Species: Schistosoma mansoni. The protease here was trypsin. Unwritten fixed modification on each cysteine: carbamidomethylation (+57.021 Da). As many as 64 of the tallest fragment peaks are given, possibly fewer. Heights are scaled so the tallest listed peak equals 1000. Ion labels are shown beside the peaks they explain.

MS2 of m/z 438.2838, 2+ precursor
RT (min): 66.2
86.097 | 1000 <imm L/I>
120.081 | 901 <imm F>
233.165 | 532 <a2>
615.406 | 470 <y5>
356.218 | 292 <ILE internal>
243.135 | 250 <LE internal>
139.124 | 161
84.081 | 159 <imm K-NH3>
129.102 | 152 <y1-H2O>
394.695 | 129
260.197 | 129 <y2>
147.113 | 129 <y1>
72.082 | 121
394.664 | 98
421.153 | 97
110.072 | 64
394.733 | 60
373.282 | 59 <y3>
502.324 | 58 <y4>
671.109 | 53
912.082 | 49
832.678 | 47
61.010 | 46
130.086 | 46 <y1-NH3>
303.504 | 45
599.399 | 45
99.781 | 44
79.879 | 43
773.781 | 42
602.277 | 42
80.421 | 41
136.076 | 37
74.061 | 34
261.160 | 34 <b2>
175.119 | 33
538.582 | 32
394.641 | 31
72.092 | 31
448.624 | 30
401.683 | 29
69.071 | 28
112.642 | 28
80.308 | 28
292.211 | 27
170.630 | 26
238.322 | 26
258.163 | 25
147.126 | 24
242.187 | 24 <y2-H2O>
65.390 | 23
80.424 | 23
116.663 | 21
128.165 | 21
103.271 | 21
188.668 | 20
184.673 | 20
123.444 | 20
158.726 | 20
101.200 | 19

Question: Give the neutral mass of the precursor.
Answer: 874.553 Da, the result of (m/z minus 1.00728) times 2.

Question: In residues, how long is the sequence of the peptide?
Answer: The peptide is 7 residues long.

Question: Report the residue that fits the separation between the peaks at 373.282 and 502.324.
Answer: With a residue mass of 129.043, glutamate (E) matches the gap of 129.042.

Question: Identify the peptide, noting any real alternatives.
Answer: {"FILELLK": "95%"}

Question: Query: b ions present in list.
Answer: b2.

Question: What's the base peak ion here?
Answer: At m/z 86.097 the ion is imm L/I, which denotes the immonium ion of leucine or isoleucine.

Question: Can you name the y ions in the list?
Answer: y1, y2, y3, y4 and y5.

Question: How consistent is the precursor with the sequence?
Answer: Calculated m/z 438.2837 implies an error of +0.3 ppm.